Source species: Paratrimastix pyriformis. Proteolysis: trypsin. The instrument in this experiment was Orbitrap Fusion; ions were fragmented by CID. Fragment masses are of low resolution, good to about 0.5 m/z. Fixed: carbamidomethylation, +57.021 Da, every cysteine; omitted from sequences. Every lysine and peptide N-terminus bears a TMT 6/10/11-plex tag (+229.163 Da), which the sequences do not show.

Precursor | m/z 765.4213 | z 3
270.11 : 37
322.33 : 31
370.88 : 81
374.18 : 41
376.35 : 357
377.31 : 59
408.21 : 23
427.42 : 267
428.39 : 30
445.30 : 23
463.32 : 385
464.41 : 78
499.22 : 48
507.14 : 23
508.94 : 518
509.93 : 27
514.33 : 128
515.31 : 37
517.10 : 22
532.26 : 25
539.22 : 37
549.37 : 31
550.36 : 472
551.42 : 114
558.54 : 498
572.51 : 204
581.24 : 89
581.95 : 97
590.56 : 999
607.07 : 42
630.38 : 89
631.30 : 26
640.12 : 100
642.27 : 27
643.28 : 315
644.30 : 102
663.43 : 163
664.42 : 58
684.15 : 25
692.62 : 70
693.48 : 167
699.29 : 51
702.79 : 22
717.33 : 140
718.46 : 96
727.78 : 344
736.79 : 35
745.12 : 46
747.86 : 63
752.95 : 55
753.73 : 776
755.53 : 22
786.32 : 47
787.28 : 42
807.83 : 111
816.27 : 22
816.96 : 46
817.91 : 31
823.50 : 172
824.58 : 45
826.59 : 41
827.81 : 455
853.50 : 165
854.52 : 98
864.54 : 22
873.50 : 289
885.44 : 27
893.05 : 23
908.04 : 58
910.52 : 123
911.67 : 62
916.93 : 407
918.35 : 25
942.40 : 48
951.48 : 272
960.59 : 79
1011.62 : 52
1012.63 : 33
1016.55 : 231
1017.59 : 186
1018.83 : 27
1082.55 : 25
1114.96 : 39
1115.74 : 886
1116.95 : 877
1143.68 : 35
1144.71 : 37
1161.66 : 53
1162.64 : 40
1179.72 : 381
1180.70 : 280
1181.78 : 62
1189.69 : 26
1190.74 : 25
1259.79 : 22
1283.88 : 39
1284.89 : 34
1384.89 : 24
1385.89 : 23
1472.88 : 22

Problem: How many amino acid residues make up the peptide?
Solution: It contains 17 residues.

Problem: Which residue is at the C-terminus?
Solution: Lysine (K)

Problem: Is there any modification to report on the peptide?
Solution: No, none.

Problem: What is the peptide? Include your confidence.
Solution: DNIAPLYVPATSCLSSK
Match confidence: 99%

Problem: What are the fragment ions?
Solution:
mz,ion
590.56,y9²⁺
1115.74,b8
508.94,b7²⁺
558.54,b8²⁺
550.36,y3
916.93,b15²⁺
463.32,y2
1179.72,y9
376.35,y1
643.28,b4
1180.70,y9 M+1
951.48,b16-H2O²⁺ or b16-NH3²⁺
427.42,b6²⁺
1016.55,b7
1017.59,b7 M+1
823.50,y5
853.50,b6
663.43,y4
910.52,y6
551.42,y3 M+1
644.30,b4 M+1
640.12,y10²⁺
854.52,b6 M+1
581.24,y9-H2O²⁺
370.88,b5²⁺
464.41,y2 M+1
911.67,y6 M+1
377.31,y1 M+1
664.42,y4 M+1
1161.66,y9-H2O
1011.62,y7
824.58,y5 M+1
826.59,y13²⁺
1283.88,b10
1284.89,b10 M+1
1012.63,y7 M+1
1082.55,y8
1384.89,b11
1385.89,b11 M+1
445.30,y2-H2O